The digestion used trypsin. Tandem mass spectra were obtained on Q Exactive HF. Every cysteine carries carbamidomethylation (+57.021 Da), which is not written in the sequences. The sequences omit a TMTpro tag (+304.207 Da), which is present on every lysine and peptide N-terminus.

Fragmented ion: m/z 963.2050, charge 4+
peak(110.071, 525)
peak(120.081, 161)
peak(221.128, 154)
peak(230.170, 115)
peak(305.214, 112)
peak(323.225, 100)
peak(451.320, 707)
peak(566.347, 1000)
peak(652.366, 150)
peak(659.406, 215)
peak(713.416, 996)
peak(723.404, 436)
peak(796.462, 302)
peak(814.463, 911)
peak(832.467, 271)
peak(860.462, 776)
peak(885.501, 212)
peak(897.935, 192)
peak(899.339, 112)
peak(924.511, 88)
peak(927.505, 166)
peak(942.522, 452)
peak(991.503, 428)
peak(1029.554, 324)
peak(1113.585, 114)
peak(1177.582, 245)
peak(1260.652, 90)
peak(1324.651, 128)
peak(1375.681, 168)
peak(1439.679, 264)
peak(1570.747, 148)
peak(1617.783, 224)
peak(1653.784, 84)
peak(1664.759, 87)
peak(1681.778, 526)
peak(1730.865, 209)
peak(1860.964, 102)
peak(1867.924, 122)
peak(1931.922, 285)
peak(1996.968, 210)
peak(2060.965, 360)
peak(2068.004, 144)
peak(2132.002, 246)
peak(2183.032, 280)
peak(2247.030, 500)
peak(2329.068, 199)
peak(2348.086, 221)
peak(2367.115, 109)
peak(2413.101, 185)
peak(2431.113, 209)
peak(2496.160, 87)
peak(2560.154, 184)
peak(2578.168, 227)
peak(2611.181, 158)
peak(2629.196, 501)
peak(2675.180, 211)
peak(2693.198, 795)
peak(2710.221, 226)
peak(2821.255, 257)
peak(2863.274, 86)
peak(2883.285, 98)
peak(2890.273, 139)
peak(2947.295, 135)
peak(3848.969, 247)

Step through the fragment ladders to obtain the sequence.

With m/z 963.2050 and charge 4+, the precursor has a neutral mass of 3848.791 Da.

y series, C-terminal residue first, counted from water plus a proton (19.018):
y1 451.320: +432.302 = K(+304.21)
y2 566.347: +115.027 = D
y3 713.416: +147.069 = F
y4 814.463: +101.047 = T
y5 885.501: +71.038 = A
y6 942.522: +57.021 = G
y7 1029.554: +87.032 = S
The whole peptide (MH+) lies 2820.24 above the last y ion, matching a stretch that the mass alone does not identify

With a proton (1.007) as the starting point, the b ladder from the N-terminus reads:
b? 652.366: +651.359 = a stretch that the mass alone does not identify
b? 723.404: +71.038 = A
b? 860.462: +137.058 = H
b? 991.503: +131.041 = M
b? 1177.582: +186.079 = W
b? 1324.651: +147.069 = F
b? 1439.679: +115.028 = D
b? 1681.778: +242.099 = possibly N + Q (order not shown)
b? 1931.922: +250.144 = possibly H + L/I (order not shown)
b? 2060.965: +129.043 = E
b? 2132.002: +71.037 = A
b? 2247.030: +115.028 = D
b? 2348.086: +101.056 = T
b? 2578.168: +230.082 = possibly E + T (order not shown)
b? 2693.198: +115.030 = D
b? 2821.255: +128.057 = Q

Combined: {651.359}AHMWFD{242.099}{250.144}EADT{230.082}DQSGATFDK. These steps give only the mass of each gap.

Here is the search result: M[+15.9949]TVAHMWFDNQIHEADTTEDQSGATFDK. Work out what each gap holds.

651.359 = [+304.2071]-M[+15.9949]TV (calculated 651.359)
242.099 = NQ (calculated 242.102)
250.144 = IH (calculated 250.143)
230.082 = TE (calculated 230.090)
Peptide mass: 3848.791 Da (calculated).

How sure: 0.99
What each peak is:
- 110.071: imm H
- 120.081: imm F
- 305.214: tag ion
- 451.320: y1
- 566.347: y2
- 652.366: b3
- 659.406: b4-CH4SO
- 713.416: y3
- 723.404: b4
- 796.462: b5-CH4SO
- 814.463: y4
- 832.467: a5
- 860.462: b5
- 885.501: y5
- 897.935: b12++
- 924.511: y6-H2O
- 927.505: b6-CH4SO
- 942.522: y6
- 991.503: b6
- 1029.554: y7
- 1113.585: b7-CH4SO
- 1177.582: b7
- 1260.652: b8-CH4SO
- 1324.651: b8
- 1375.681: b9-CH4SO
- 1439.679: b9
- 1617.783: b11-CH4SO
- 1653.784: a11
- 1664.759: b11-NH3
- 1681.778: b11
- 1730.865: b12-CH4SO
- 1867.924: b13-CH4SO
- 1931.922: b13
- 1996.968: b14-CH4SO
- 2060.965: b14
- 2068.004: b15-CH4SO
- 2132.002: b15
- 2183.032: b16-CH4SO
- 2247.030: b16
- 2348.086: b17
- 2431.113: b18-H2O
- 2560.154: b19-H2O
- 2578.168: b19
- 2629.196: b20-CH4SO
- 2675.180: b20-H2O
- 2693.198: b20
- 2821.255: b21
- 2890.273: b22-H2O
- 2947.295: b23-H2O